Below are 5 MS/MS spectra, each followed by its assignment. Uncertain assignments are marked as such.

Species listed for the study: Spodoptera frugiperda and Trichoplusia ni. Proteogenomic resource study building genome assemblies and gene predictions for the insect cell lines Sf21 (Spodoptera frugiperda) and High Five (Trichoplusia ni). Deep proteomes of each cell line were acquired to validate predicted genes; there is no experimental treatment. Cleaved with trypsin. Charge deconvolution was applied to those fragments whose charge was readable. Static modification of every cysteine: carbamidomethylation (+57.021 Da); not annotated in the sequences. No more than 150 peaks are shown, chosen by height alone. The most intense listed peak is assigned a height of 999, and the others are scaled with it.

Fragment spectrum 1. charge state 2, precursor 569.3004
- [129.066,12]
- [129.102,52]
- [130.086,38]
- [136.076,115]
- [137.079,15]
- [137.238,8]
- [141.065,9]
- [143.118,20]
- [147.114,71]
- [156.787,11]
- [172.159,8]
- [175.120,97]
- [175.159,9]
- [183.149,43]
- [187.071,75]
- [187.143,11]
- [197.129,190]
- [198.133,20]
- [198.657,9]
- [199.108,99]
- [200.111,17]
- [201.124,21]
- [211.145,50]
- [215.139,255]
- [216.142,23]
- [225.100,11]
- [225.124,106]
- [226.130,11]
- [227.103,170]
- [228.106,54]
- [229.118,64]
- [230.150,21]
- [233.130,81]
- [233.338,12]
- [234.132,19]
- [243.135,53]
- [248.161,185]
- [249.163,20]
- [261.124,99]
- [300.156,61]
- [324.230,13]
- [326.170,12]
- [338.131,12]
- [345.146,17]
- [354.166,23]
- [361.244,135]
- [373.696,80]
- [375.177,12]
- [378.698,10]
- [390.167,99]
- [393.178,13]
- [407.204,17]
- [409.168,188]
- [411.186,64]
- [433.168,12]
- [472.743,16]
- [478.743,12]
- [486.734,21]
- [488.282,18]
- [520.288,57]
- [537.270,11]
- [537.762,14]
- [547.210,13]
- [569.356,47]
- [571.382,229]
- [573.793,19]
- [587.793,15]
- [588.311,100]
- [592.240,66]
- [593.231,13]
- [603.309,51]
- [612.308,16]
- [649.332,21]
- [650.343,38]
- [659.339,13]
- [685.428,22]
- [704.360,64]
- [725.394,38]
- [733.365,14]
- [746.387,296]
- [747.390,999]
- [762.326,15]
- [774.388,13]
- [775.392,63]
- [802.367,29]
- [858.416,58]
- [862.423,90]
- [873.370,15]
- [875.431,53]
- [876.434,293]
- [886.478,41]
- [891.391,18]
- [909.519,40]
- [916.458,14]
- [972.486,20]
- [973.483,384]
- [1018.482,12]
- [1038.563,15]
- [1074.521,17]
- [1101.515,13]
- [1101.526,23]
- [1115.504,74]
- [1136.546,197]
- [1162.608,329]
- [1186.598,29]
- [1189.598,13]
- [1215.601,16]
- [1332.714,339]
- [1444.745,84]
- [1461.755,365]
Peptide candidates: no confident match

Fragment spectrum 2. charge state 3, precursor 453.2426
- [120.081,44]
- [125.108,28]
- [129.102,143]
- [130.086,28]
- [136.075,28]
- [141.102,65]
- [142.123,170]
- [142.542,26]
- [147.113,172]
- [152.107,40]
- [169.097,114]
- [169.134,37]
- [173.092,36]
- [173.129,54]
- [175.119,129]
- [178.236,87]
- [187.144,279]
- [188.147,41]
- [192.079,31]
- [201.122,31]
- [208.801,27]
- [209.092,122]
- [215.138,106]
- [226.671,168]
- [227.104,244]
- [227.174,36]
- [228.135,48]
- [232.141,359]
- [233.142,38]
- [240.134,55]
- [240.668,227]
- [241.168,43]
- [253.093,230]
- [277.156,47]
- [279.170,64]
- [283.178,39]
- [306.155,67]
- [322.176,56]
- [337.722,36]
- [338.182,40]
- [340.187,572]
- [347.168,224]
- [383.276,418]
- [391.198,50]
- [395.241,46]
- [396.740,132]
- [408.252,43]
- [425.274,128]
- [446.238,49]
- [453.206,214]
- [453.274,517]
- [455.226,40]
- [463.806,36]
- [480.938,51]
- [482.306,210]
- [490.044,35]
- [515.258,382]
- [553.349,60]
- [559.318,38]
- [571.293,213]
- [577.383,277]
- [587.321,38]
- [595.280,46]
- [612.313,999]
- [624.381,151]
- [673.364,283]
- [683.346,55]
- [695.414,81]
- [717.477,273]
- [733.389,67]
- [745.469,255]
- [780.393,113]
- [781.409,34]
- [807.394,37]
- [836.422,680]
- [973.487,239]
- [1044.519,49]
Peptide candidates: unidentified

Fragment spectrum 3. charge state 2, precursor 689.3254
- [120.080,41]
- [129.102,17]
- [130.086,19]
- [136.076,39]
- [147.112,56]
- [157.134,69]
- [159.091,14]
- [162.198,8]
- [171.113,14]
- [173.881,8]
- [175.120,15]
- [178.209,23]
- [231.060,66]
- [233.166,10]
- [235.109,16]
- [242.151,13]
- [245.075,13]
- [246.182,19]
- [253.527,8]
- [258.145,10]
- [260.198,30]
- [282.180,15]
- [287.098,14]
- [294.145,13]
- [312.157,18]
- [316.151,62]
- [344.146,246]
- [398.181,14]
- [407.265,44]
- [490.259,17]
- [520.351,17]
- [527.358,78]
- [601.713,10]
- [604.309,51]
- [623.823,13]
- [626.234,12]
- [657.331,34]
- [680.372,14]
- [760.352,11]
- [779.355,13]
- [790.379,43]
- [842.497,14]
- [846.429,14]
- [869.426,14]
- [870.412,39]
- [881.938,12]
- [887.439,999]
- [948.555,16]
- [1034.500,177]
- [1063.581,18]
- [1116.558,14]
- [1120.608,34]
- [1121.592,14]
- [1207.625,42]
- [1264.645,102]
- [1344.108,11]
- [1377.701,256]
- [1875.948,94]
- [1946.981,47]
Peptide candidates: unknown

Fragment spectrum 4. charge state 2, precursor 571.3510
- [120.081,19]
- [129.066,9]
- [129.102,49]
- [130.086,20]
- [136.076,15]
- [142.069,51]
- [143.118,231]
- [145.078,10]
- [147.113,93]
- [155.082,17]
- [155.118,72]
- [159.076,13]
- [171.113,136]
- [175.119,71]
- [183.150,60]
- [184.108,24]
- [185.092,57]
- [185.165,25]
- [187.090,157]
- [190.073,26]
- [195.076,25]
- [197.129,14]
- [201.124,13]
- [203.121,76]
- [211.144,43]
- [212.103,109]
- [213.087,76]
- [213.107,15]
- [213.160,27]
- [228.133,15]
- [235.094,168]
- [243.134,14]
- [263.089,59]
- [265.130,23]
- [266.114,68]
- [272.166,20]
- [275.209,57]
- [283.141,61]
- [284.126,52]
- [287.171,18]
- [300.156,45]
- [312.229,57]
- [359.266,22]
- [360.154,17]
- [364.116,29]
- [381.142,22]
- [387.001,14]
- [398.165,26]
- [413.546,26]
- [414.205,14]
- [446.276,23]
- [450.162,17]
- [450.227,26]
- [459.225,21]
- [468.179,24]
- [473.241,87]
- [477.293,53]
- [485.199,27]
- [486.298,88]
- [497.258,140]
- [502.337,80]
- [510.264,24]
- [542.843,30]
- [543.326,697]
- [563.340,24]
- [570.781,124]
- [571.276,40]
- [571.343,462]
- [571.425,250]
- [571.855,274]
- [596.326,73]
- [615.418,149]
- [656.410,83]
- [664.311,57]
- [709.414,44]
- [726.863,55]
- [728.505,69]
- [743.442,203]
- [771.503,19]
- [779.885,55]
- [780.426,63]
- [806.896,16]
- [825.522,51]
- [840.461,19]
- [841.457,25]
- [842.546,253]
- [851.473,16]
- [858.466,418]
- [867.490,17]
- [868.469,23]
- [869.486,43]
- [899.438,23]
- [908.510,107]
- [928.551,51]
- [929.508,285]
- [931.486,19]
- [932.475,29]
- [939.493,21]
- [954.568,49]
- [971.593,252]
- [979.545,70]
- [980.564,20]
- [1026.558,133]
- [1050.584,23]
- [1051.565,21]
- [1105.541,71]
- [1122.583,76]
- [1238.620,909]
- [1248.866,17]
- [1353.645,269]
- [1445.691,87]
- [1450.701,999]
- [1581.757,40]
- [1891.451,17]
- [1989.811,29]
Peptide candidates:
  GLENLLNLKK [99%]
PTMs: none
Molecular formula: C51H92N14O15
Error: +0.7 ppm
Bond coverage: 8 of 9
Protein: Dynein axonemal assembly factor 1 homolog (LOC113499323, A0A7E5W4K1)
Residues: 137-146
Labelled peaks: 129.102 is y1-H2O | 130.086 is y1-NH3 | 143.118 is a2 | 147.113 is y1 | 171.113 is b2 | 272.166 is a3 | 275.209 is y2 | 300.156 is b3 | 414.205 is b4 | 477.293 is y8-H2O++ | 486.298 is y8++ | 502.337 is y4 | 510.264 is b5-NH3 | 542.843 is y9++ | 615.418 is y5 | 728.505 is y6 | 825.522 is y7-NH3 | 842.546 is y7 | 867.490 is b8 | 954.568 is y8-NH3 | 971.593 is y8

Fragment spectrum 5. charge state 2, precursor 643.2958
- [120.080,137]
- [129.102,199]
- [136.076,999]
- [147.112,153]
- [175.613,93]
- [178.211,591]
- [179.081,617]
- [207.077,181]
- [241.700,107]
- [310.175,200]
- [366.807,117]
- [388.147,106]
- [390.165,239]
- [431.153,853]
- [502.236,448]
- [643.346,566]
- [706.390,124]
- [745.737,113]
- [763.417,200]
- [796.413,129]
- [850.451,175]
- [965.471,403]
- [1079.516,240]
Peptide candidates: no peptide assigned